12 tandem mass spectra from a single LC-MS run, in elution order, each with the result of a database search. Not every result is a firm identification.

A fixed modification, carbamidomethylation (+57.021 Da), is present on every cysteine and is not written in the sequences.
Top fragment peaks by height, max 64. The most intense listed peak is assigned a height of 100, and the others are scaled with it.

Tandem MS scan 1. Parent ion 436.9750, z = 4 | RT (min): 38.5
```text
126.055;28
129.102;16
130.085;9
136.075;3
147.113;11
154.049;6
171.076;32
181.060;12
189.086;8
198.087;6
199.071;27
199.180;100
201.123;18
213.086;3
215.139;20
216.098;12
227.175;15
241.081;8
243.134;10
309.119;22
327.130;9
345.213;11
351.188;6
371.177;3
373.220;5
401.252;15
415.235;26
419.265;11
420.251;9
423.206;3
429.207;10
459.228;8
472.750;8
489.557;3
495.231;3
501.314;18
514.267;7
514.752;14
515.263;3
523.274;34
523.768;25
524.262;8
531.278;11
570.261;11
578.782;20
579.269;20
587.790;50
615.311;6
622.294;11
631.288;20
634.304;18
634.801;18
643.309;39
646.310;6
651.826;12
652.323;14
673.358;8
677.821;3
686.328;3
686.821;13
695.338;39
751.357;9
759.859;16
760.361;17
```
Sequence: LIESQETDRGDRPTK
P(correct): 99%
Mass error: -2.4 ppm | Explained intensity: 55% | Order not fixed by the main ion series: G10-D11, P13-T14
Annotation: [(129.102, "y1-18"), (130.085, "y1-17"), (147.113, "y1"), (198.087, "internal SQ-18"), (199.180, "a2"), (215.139, "internal IE-28"), (216.098, "internal SQ"), (227.175, "b2"), (243.134, "internal IE"), (345.213, "y3"), (415.235, "y7^2+"), (472.750, "y8^2+"), (501.314, "y4"), (514.267, "y9-18^2+"), (523.274, "y9^2+"), (578.782, "y10-18^2+"), (587.790, "y10^2+"), (643.309, "y11-17^2+"), (651.826, "y11^2+"), (652.323, "y11^2+ M+1"), (673.358, "y6"), (686.328, "y12-18^2+"), (686.821, "y12-17^2+"), (695.338, "y12^2+"), (759.859, "y13^2+"), (760.361, "y13^2+ M+1")]

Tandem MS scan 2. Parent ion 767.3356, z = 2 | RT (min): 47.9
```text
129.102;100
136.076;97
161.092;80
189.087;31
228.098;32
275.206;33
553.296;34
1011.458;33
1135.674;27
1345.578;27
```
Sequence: TSGGGYDDEVDYKK
P(correct): 90%
Mass error: -4.2 ppm | Explained intensity: 94% | Order not fixed by the main ion series: T1-S2, G3-Y6, D7-V10, D11-Y12
Annotation: [(129.102, "y1-18"), (136.076, "Y immonium"), (161.092, "a2"), (189.087, "b2"), (228.098, "b3-18"), (275.206, "y2"), (553.296, "y4"), (1011.458, "y8"), (1345.578, "y12")]

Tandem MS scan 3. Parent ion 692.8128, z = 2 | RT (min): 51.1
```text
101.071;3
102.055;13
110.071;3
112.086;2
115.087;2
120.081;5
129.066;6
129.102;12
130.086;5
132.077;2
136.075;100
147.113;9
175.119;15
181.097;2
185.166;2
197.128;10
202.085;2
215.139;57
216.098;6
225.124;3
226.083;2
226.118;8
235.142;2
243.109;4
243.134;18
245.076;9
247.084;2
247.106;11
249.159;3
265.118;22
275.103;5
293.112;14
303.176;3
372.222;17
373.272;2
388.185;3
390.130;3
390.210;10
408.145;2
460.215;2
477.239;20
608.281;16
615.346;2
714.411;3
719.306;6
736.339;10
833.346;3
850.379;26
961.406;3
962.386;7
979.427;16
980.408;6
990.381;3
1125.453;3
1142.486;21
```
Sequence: EIYENQMSSQR
P(correct): 99%
Mass error: +1.6 ppm | Explained intensity: 74% | Order not fixed by the main ion series: E1-I2
Annotation: [(101.071, "Q immonium"), (102.055, "a1"), (112.086, "R-17 immonium"), (136.075, "Y immonium"), (175.119, "y1"), (215.139, "a2"), (216.098, "internal SQ"), (225.124, "b2-18"), (243.109, "internal NQ"), (243.134, "b2"), (265.118, "internal YE-28"), (275.103, "internal YE-18"), (293.112, "internal YE"), (303.176, "y2"), (388.185, "b3-18"), (390.210, "y3"), (460.215, "y4-17"), (477.239, "y4"), (608.281, "y5"), (719.306, "y6-17"), (736.339, "y6"), (833.346, "y7-17"), (850.379, "y7"), (961.406, "y8-18"), (979.427, "y8"), (1125.453, "y9-17"), (1142.486, "y9")]

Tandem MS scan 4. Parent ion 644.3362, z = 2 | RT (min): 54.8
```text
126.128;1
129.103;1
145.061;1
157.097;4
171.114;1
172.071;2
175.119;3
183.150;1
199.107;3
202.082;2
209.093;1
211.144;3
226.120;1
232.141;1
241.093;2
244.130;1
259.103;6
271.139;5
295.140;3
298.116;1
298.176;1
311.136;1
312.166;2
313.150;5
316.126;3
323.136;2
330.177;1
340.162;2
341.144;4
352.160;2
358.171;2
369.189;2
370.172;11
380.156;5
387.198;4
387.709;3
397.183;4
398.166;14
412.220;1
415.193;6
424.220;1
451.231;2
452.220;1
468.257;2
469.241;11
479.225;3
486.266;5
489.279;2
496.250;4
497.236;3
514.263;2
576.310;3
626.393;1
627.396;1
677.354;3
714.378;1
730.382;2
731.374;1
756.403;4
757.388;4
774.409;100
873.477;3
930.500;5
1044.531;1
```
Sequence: VGSNGVPTSGSLGR
P(correct): 99%
Mass error: -0.0 ppm | Explained intensity: 76% | Order not fixed by the main ion series: V1-G2, G10-L12
Annotation: [(129.103, "a2"), (145.061, "internal GS"), (157.097, "b2"), (171.114, "internal LG"), (172.071, "internal NG"), (175.119, "y1"), (199.107, "internal PT"), (202.082, "internal SN"), (226.120, "b3-18"), (232.141, "y2"), (241.093, "internal GSN-18"), (244.130, "b3"), (259.103, "internal GSN"), (271.139, "internal NGV"), (298.176, "internal VPT"), (316.126, "internal GSNG"), (330.177, "y7-18^2+"), (340.162, "b4-18"), (341.144, "b4-17"), (358.171, "b4"), (387.198, "a5"), (387.709, "y8^2+"), (397.183, "b5-18"), (398.166, "b5-17"), (415.193, "b5"), (486.266, "a6"), (489.279, "y5"), (496.250, "b6-18"), (497.236, "b6-17"), (514.263, "b6"), (576.310, "y6"), (677.354, "y7"), (756.403, "y8-18"), (757.388, "y8-17"), (774.409, "y8"), (873.477, "y9"), (930.500, "y10")]

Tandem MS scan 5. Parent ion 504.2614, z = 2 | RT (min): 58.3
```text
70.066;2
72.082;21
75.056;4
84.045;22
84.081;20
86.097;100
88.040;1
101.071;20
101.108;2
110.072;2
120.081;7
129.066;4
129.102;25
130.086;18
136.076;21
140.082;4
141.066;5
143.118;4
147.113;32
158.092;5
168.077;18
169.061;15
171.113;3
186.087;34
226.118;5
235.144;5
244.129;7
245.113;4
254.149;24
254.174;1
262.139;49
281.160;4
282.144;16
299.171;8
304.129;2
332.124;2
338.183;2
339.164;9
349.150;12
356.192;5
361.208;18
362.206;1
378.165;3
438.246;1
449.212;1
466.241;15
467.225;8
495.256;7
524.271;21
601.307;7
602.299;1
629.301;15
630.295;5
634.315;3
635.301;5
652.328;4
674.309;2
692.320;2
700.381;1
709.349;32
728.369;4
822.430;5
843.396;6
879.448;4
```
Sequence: QGIGQYVDK
P(correct): 99%
Mass error: -0.1 ppm | Explained intensity: 88% | Order not fixed by the main ion series: none
Annotation: [(72.082, "V immonium"), (84.045, "Q-17 immonium"), (84.081, "K-17 immonium"), (86.097, "L/I immonium"), (88.040, "D immonium"), (101.071, "a1"), (101.108, "K immonium"), (129.102, "y1-18"), (130.086, "y1-17"), (136.076, "Y immonium"), (143.118, "internal GI-28"), (147.113, "y1"), (158.092, "a2"), (168.077, "b2-18"), (169.061, "b2-17"), (171.113, "internal GI"), (186.087, "b2"), (244.129, "y2-18"), (245.113, "y2-17"), (262.139, "y2"), (281.160, "b3-18"), (282.144, "b3-17"), (299.171, "b3"), (338.183, "b4-18"), (339.164, "b4-17"), (349.150, "internal GQY"), (356.192, "b4"), (361.208, "y3"), (378.165, "internal YVD"), (466.241, "b5-18"), (467.225, "b5-17"), (495.256, "precursor-18^2+"), (524.271, "y4"), (629.301, "b6-18"), (634.315, "y5-18"), (635.301, "y5-17"), (652.328, "y5"), (692.320, "y6-17"), (709.349, "y6"), (728.369, "b7-18"), (822.430, "y7"), (843.396, "b8-18"), (879.448, "y8")]

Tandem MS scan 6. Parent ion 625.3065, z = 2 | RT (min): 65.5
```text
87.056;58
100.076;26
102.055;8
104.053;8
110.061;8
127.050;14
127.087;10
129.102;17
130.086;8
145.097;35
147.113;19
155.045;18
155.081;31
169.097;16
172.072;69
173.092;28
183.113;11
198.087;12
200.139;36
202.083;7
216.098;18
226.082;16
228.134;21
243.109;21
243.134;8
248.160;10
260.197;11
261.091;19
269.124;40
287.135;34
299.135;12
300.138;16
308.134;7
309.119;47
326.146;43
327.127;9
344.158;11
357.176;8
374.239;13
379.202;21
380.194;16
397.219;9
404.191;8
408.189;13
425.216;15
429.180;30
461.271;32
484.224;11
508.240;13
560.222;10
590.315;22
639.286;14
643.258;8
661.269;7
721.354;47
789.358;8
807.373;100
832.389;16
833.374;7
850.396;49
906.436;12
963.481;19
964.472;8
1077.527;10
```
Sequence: ATNLEMESNLK
P(correct): 99%
Mass error: -2.8 ppm | Explained intensity: 40% | Source protein: ATP synthase subunit beta, chloroplastic (atpB, Q2PMV0) | Residues: 487-497 | Order not fixed by the main ion series: A1-T2
Annotation: [(87.056, "N immonium"), (102.055, "E immonium"), (104.053, "M immonium"), (129.102, "y1-18"), (130.086, "y1-17"), (145.097, "a2"), (147.113, "y1"), (155.081, "b2-18"), (173.092, "b2"), (260.197, "y2"), (269.124, "b3-18"), (287.135, "b3"), (357.176, "internal NLE"), (374.239, "y3"), (461.271, "y4"), (590.315, "y5"), (721.354, "y6"), (832.389, "y7-18"), (833.374, "y7-17"), (850.396, "y7"), (963.481, "y8"), (1077.527, "y9")]
Probable second peptide in the scan: GNATVPAMEMTK [z=2] - b2 172.072, b3 243.109, y2 248.160, b4 344.158, y3 379.202, y4 508.240, y5 639.286, y7 807.373, y8 906.436

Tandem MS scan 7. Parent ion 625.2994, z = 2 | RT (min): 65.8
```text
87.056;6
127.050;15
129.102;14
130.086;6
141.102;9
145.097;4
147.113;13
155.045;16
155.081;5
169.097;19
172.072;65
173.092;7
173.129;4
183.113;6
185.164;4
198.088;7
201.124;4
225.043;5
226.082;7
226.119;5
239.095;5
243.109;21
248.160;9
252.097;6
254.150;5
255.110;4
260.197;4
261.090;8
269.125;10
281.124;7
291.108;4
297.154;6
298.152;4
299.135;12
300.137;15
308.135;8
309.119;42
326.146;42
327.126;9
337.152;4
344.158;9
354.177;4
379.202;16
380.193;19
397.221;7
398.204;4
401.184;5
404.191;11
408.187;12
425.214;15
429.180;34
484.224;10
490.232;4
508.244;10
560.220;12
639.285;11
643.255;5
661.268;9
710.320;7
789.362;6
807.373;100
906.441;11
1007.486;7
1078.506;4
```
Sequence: GNATVPAMEMTK
P(correct): 99%
Mass error: +0.0 ppm | Explained intensity: 71% | Order not fixed by the main ion series: G1-N2
Annotation: [(87.056, "N immonium"), (129.102, "y1-18"), (130.086, "y1-17"), (141.102, "internal PA-28"), (145.097, "internal AT-28"), (147.113, "y1"), (155.045, "b2-17"), (155.081, "internal AT-18"), (169.097, "internal PA"), (172.072, "b2"), (173.092, "internal AT"), (173.129, "internal TV-28"), (183.113, "internal TV-18"), (201.124, "internal TV"), (226.082, "b3-17"), (243.109, "b3"), (248.160, "y2"), (261.090, "internal ME"), (300.137, "internal PAM"), (326.146, "b4-18"), (327.126, "b4-17"), (344.158, "b4"), (379.202, "y3"), (404.191, "y7^2+"), (425.214, "b5-18"), (429.180, "internal PAME"), (490.232, "y4-18"), (508.244, "y4"), (560.220, "internal PAMEM"), (639.285, "y5"), (661.268, "internal PAMEMT"), (710.320, "y6"), (789.362, "y7-18"), (807.373, "y7"), (906.441, "y8"), (1007.486, "y9")]

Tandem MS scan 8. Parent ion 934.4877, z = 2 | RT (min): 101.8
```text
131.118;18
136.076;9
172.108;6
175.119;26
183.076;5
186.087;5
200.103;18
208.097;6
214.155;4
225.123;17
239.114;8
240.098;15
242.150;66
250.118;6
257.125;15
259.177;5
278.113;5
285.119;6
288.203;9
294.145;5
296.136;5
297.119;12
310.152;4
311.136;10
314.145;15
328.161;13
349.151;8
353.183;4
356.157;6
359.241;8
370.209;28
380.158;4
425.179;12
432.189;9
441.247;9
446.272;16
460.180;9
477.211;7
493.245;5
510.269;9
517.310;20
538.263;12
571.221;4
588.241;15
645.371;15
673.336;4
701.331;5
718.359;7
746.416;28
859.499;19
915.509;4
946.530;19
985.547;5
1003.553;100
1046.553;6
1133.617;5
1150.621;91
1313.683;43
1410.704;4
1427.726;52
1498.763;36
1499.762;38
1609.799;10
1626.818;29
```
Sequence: IQQANYFGSLTQASAIR
P(correct): 99%
Mass error: +1.1 ppm | Explained intensity: 82% | Order not fixed by the main ion series: I1-Q2
Annotation: [(136.076, "Y immonium"), (172.108, "internal QA-28"), (175.119, "y1"), (186.087, "internal AN"), (200.103, "internal QA"), (214.155, "a2"), (225.123, "b2-17"), (242.150, "b2"), (250.118, "internal NY-28"), (257.125, "internal QQ"), (278.113, "internal NY"), (288.203, "y2"), (314.145, "internal QAN"), (328.161, "internal QQA"), (349.151, "internal ANY"), (353.183, "b3-17"), (359.241, "y3"), (370.209, "b3"), (425.179, "internal NYF"), (441.247, "b4"), (446.272, "y4"), (477.211, "internal QANY"), (517.310, "y5"), (538.263, "b5-17"), (645.371, "y6"), (701.331, "b6-17"), (718.359, "b6"), (746.416, "y7"), (859.499, "y8"), (946.530, "y9"), (985.547, "y10-18"), (1003.553, "y10"), (1150.621, "y11"), (1313.683, "y12"), (1410.704, "y13-17"), (1427.726, "y13"), (1498.763, "y14"), (1499.762, "y14 M+1"), (1609.799, "y15-17"), (1626.818, "y15")]

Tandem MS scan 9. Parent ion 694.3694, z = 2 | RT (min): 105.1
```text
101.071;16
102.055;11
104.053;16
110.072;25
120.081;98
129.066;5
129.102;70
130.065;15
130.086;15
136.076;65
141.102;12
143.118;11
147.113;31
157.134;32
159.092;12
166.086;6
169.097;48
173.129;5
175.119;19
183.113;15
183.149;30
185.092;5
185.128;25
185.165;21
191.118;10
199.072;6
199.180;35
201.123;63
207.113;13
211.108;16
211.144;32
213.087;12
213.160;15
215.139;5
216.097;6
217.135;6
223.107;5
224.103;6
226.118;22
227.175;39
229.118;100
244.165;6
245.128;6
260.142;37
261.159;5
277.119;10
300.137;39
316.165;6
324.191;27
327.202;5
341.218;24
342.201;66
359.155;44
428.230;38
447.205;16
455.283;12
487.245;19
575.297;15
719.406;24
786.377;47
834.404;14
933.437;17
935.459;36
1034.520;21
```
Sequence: EVLLFPAMKPQD
P(correct): 99%
Mass error: +1.8 ppm | Explained intensity: 43% | Order not fixed by the main ion series: E1-V2, P6-M8, P10-D12
Annotation: [(101.071, "Q immonium"), (102.055, "a1"), (104.053, "M immonium"), (120.081, "F immonium"), (201.123, "a2"), (211.108, "b2-18"), (229.118, "b2"), (300.137, "internal PAM"), (316.165, "internal FPA"), (324.191, "b3-18"), (342.201, "b3"), (359.155, "y3"), (428.230, "internal PAMK"), (447.205, "internal FPAM"), (455.283, "b4"), (487.245, "y4"), (786.377, "y7"), (933.437, "y8")]

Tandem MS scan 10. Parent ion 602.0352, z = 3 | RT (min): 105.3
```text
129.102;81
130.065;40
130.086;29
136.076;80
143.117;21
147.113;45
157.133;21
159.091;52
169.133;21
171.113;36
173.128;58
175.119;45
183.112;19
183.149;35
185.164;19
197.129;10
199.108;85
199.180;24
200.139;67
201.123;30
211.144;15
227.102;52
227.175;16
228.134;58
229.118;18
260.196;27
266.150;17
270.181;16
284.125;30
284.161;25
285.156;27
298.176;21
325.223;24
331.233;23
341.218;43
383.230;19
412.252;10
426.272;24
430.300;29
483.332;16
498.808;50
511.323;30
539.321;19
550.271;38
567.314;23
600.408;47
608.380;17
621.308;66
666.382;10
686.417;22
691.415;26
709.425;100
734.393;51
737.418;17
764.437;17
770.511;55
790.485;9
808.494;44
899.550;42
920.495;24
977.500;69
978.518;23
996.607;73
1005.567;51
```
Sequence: TPVKPSVVPEGLGLVALK
P(correct): 99%
Mass error: -1.8 ppm | Explained intensity: 48% | Order not fixed by the main ion series: T1-P2, P5-V7, G11-L12, G13-L14
Annotation: [(129.102, "y1-18"), (130.086, "y1-17"), (147.113, "y1"), (171.113, "a2"), (199.108, "b2"), (260.196, "y2"), (266.150, "internal PSV-18"), (270.181, "a3"), (284.125, "internal PEG"), (284.161, "internal PSV"), (298.176, "b3"), (325.223, "internal PVK"), (331.233, "y3"), (341.218, "internal GLGL"), (383.230, "internal PSVV"), (412.252, "internal VKPS"), (426.272, "b4"), (430.300, "y4"), (498.808, "y10^2+"), (567.314, "internal PEGLGL"), (600.408, "y6"), (608.380, "internal PVKPSV"), (691.415, "b7-18"), (709.425, "b7"), (764.437, "b16-17^2+"), (770.511, "y8"), (790.485, "b8-18"), (808.494, "b8"), (899.550, "y9"), (996.607, "y10")]
Probable second peptide in the scan: NLGWLAGGFNR [z=2] - y1 175.119, b2 228.134, b3 285.156, y5 550.271, y6 621.308, y7 734.393, y9 977.500

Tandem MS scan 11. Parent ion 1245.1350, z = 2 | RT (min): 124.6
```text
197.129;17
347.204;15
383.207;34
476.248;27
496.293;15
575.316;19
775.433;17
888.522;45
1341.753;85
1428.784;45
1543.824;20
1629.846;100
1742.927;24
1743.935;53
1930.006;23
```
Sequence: YNSPVWISNSPIQDISLVEATR
P(correct): 90%
Mass error: -1.7 ppm | Explained intensity: 82% | Order not fixed by the main ion series: Y1-W6, S8-N9, P11-D14, S16-L17, A20-R22
Annotation: [(197.129, "internal PV"), (347.204, "y3"), (383.207, "internal PVW"), (476.248, "y4"), (496.293, "internal PVWI"), (575.316, "y5"), (775.433, "y7"), (888.522, "y8"), (1341.753, "y12"), (1428.784, "y13"), (1629.846, "y15"), (1742.927, "y16")]

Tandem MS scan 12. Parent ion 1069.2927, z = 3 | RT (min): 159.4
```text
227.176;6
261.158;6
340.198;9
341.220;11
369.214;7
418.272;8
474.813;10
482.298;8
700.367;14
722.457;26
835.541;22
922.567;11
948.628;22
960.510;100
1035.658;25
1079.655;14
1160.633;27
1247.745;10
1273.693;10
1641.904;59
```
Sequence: TVPNKLLGVLLMVSVPTGLLTVPFLENVNK
P(correct): 60%
Annotation: [(227.176, "internal LL"), (261.158, "y2"), (340.198, "internal PNK"), (369.214, "internal PTGL"), (482.298, "internal PTGLL"), (700.367, "internal PFLENV"), (922.567, "b9"), (960.510, "y8"), (1035.658, "b10"), (1160.633, "y10"), (1273.693, "y11"), (1641.904, "y15")]

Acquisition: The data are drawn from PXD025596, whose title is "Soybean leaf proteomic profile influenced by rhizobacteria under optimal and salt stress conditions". The sample analysed here came from Glycine max. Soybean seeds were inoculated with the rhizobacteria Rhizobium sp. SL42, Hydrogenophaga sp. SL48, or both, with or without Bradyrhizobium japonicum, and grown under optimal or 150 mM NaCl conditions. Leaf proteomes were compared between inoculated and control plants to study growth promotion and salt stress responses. The sample: material: leaf; setting: growth chamber, vermiculite; time: 28 days after planting. Digestion enzyme: trypsin. The instrument was Q Exactive HF.